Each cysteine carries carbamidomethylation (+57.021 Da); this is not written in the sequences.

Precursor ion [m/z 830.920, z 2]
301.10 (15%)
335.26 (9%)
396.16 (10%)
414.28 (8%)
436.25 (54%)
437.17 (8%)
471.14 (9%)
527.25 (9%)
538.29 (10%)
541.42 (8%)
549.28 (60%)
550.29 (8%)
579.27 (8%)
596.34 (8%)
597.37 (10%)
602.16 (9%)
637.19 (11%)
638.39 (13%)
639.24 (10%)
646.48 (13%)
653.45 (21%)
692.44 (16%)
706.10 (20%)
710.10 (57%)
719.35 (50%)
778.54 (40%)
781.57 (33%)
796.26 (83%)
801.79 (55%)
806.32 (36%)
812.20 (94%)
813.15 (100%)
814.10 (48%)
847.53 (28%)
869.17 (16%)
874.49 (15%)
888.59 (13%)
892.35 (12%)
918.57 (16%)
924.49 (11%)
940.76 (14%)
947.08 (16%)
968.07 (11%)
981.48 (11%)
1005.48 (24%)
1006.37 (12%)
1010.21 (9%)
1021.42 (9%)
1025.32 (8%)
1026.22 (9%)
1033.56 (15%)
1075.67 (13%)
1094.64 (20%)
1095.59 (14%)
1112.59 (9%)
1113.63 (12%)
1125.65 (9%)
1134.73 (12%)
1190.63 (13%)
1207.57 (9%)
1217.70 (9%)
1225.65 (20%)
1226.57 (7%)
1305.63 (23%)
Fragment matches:
y4	549.28
y13^2+	710.10
y3	436.25
y6	719.35
y7	847.53
y9	1005.48
y12	1305.63
y12^2+	653.45
b11-18	1094.64
b12	1225.65
y8	918.57
b11-18 13C	1095.59
y11	1190.63
b6-18	638.39
y9 13C	1006.37
b10-18	981.48
b9-18	924.49
y2	335.26
b11	1112.59
b4	471.14
b12-18	1207.57
y3 13C	437.17
y4 13C	550.29
b12 13C	1226.57
Match: ELLN[Deamidated]GQSAQGIITCR (95%)
Formula: C68H117N21O25S; Intensity explained: 37%; Cleavages seen: 10 of 14; From protein: Glycerol-3-phosphate dehydrogenase [NAD(+)] 2, mitochondrial (GPD2, P41911); Residues the ladder does not order: E1-L2, G5-Q6, G10-I11, C14-R15

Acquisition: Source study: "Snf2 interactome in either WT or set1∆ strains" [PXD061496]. Species of origin: Saccharomyces cerevisiae. Conditions of this sample: material: Snf2-GFP affinity purification; extract: GFP nanobody pull-down, in-gel trypsin digest. Peptides were generated by digestion with trypsin. The mass spectrometer used for acquisition was Orbitrap Fusion. Fragments were measured at unit resolution, so match them within 0.5 m/z.